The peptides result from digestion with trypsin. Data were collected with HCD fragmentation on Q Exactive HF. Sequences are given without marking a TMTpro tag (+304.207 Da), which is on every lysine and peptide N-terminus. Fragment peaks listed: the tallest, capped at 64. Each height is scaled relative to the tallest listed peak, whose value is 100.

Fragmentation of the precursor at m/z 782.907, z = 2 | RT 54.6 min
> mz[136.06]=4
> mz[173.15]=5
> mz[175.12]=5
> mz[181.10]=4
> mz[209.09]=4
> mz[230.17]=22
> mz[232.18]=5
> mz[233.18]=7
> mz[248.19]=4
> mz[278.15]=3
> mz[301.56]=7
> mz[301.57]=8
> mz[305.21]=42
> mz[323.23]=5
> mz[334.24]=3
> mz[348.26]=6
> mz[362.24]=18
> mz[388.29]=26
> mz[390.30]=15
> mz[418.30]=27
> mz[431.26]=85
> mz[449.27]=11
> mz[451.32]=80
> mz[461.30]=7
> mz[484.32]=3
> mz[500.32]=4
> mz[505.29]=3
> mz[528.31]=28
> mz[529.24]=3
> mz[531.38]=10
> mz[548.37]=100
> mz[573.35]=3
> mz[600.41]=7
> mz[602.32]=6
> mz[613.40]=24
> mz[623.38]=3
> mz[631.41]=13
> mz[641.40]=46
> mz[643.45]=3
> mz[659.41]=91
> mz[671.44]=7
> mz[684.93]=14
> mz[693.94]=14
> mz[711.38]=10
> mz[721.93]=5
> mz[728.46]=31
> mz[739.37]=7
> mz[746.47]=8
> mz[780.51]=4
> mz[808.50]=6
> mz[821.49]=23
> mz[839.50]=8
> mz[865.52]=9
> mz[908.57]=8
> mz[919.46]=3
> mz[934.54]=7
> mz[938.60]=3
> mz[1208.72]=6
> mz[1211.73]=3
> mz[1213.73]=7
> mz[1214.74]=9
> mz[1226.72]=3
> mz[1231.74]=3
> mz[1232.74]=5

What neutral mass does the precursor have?
1563.799 Da, where the mass equals 2 times (m/z − 1.00728).

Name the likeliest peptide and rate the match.
GS[+79.9663]PLPT[+79.9663]PK
Probability correct: 99%

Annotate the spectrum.
y1 +K 451.32, y2 +P 548.37, b1 +G 362.24, b2 +S[+79.9663] 529.24, b4 +PL 739.37, y3-H3PO4 631.41, y3-H2O 711.38, y4-H3PO4 728.46, y6-H3PO4 938.60, b2-H3PO4 431.26, b3-H3PO4 528.31, b4-H3PO4 641.40, b6-H3PO4 919.46, a1 334.24, cleaved tag 305.21